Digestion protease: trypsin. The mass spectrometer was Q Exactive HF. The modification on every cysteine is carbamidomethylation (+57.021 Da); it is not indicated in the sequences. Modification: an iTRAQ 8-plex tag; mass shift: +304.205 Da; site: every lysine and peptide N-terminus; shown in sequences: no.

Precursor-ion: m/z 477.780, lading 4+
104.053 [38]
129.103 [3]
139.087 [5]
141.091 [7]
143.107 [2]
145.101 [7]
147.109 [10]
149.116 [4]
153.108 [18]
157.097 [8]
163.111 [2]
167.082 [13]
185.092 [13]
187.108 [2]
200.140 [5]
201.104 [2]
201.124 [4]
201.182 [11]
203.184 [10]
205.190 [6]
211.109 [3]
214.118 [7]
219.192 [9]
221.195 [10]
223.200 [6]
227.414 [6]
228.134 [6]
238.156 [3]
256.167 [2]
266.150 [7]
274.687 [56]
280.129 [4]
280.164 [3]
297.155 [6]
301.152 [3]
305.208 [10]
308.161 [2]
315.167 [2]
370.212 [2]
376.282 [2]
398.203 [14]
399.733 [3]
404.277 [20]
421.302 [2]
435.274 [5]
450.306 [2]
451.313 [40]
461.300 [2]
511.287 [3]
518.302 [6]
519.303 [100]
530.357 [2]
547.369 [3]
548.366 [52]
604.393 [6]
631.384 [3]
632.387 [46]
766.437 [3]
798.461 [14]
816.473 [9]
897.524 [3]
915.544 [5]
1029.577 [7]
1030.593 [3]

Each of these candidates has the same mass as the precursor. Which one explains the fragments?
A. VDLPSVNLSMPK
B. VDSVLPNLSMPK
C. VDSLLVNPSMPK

VDLPSVNLSMPK, option A.

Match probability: 99%
Peaks accounted for:
519.303  b2
274.687  y2++
548.366  y2
632.387  b3
451.313  y1
104.053  immonium M
404.277  b1
398.203  int. PSVN
798.461  b5-H2O
167.082  int. PS-H2O
185.092  int. PS
305.208  whole tag
816.473  b5
157.097  int. PS-CO
214.118  int. VN
1029.577  b7
228.134  int. NL
604.393  a3
915.544  b6
897.524  b6-H2O
766.437  y4
376.282  a1
530.357  y2-H2O
187.108  int. SV